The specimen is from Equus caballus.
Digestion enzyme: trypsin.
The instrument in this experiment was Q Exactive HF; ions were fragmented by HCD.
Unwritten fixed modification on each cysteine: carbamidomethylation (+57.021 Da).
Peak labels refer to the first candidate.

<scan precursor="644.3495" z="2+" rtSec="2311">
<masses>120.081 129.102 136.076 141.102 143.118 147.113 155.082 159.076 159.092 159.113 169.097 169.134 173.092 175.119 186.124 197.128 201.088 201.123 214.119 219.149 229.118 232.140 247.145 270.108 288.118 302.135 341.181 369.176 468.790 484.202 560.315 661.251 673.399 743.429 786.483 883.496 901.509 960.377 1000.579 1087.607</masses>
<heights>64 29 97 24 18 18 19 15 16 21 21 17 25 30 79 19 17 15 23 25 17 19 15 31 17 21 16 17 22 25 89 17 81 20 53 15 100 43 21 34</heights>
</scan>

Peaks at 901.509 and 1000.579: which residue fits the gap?
The interval measures 99.070 and matches valine (V), residue mass 99.068.

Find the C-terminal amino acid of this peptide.
Arginine (R)

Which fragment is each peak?
159.08 (internal AS); 173.09 (a2); 175.12 (y1); 201.09 (b2); 201.12 (internal LS); 229.12 (internal DL); 232.14 (y2); 270.11 (b3-H2O); 288.12 (b3); 302.14 (internal SVD); 369.18 (b4-H2O); 484.20 (b5-H2O); 560.32 (y5); 673.40 (y6); 786.48 (y7); 883.50 (y8-H2O); 901.51 (y8); 1000.58 (y9); 1087.61 (y10)

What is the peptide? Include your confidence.
1) EASVDLLSQIGR 99%

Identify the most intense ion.
Ion y8 is the peak at m/z 901.509: the last 8 residues (DLLSQIGR), charge 1+.